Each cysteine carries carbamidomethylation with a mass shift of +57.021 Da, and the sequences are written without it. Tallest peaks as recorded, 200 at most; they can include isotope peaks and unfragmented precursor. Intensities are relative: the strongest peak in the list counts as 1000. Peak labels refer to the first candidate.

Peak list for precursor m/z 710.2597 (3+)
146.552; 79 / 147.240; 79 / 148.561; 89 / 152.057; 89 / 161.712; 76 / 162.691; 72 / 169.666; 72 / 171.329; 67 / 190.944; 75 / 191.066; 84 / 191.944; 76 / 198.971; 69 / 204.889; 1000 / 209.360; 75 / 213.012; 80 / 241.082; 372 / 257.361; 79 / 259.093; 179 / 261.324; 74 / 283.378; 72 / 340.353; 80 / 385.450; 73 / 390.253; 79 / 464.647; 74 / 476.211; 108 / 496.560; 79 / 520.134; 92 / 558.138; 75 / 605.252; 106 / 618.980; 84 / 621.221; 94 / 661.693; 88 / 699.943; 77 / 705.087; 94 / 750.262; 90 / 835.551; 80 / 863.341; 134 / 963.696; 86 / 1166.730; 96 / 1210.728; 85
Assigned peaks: y2+ 191.066, y4+ 476.211, y5+ 605.252, y7+ 863.341, b5+ 621.221, b6+ 750.262
Putative peptide: KM[+15.9949]DDDEEEEEEEEERGD
Confidence in the match: 0.90
Other candidates: nothing close
Molecular formula: C80H121N21O45S
Calculated mass: 2127.7546 Da
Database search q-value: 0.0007
Neutral mass: 2127.757 Da
Stretches of unproven order: K1-D5, E14-R15, G16-D17

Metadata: The protein sample was treated with trypsin for digestion. MS used: Q Exactive.